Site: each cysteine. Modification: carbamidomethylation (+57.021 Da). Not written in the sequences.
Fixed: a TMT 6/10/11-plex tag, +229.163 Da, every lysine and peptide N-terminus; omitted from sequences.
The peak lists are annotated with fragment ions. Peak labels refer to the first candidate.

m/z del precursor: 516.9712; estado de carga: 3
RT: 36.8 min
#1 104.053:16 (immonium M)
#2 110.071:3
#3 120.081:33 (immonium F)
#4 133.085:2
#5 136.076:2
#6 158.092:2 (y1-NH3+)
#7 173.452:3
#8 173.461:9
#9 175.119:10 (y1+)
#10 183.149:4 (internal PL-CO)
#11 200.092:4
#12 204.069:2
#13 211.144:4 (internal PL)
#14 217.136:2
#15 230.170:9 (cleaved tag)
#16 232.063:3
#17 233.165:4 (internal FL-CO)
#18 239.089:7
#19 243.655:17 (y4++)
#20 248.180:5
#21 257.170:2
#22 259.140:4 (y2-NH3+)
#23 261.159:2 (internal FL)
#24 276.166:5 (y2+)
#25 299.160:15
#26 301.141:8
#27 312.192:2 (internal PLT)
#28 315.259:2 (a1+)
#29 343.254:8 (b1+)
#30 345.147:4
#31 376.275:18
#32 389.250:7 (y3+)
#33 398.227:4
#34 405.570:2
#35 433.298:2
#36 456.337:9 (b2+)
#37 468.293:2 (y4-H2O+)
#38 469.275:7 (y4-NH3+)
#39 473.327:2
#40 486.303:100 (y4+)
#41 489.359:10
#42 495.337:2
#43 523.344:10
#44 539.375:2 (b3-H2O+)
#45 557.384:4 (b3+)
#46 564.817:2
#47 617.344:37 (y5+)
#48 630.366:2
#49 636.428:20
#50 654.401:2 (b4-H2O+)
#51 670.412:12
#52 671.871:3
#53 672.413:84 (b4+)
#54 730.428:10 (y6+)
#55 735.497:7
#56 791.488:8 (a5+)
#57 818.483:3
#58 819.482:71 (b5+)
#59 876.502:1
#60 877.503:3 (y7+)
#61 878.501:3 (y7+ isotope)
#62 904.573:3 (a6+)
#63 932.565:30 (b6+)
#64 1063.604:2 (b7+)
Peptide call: IITDFLMPLTR (0.99)
Modified residues: only the fixed ones | Molecular formula: C69[13C]4H122N15[15N]O18S | Precursor error: -2.0 ppm | Backbone bonds with an ion: 10 of 10 | Protein: EF-hand calcium-binding domain-containing protein 6 (EFCAB6, Q5THR3) | Measured neutral mass: 1547.892 Da | Stretches of unproven order: none

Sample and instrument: Biological source: Homo sapiens. The study asks why semen from a short ejaculatory abstinence gives better sperm quality and IVF outcomes. Normal men gave a semen sample after 3–7 days of abstinence and a second one after 1–3 hours, and sperm proteomes and protein lysine modifications were compared between the two abstinence periods. Sample details: material: sperm from semen; clinical group: normal. Proteolytic enzyme: trypsin. Mass spectrometer Orbitrap Fusion, fragmentation HCD.